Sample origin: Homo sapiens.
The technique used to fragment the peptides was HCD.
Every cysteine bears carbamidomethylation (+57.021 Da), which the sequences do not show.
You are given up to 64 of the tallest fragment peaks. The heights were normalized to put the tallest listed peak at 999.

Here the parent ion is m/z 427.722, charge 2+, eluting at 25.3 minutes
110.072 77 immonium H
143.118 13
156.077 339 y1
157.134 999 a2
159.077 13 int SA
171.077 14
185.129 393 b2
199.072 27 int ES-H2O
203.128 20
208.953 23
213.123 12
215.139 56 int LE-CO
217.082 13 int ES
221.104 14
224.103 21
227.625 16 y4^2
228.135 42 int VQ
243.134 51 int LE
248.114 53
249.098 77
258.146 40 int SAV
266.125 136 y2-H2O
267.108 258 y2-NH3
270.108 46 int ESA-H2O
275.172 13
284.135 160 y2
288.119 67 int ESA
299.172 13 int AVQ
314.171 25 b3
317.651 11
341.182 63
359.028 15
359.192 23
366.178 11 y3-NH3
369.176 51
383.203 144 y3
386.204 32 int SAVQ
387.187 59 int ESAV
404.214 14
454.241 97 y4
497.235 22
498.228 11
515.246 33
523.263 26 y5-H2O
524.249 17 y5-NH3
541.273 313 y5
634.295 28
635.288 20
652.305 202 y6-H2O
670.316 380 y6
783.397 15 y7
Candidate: ALESAVQH - 0.99
PTMs: none
Elemental formula: C36H59N11O13
Explained intensity: 88%
Bond coverage: 7 of 7
Protein: Mitochondrial genome maintenance exonuclease 1 (MGME1, Q9BQP7)
Residues the ladder does not order: none